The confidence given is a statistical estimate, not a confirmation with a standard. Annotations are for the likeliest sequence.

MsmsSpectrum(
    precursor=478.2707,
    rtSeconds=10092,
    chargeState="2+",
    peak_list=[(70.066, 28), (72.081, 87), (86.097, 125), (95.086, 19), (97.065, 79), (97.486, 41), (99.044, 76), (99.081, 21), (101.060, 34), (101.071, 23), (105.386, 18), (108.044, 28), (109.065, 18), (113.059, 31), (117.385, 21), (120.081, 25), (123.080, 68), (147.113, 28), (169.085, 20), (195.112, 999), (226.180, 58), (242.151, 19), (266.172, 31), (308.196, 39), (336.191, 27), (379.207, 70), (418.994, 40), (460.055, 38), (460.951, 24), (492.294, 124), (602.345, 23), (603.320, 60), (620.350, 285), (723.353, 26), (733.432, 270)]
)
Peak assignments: y1 +K = 147.11; b2 +LQ = 242.15; b3 +H = 379.21; b4 +L = 492.29; imm P = 70.07; imm L/I = 86.10; imm Q = 101.07
Candidate peptides:
  LQHLYPGK - 0.90
Chemical formula: C45H70N12O11 | Calculated mass: 954.5287 Da | Error: -1.9 ppm | Intensity explained: 14% | Cleavages seen: 4 of 7 | Source protein: Inactive alanine aminotransferase (ALT2, P52892) | Protein's organism: Saccharomyces cerevisiae | Residues the ladder does not order: L1-Q2, Y5-G7

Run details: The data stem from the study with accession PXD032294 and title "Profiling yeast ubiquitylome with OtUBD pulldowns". Taxonomy: Saccharomyces cerevisiae. The enzyme used for digestion was trypsin. The instrument was Q Exactive.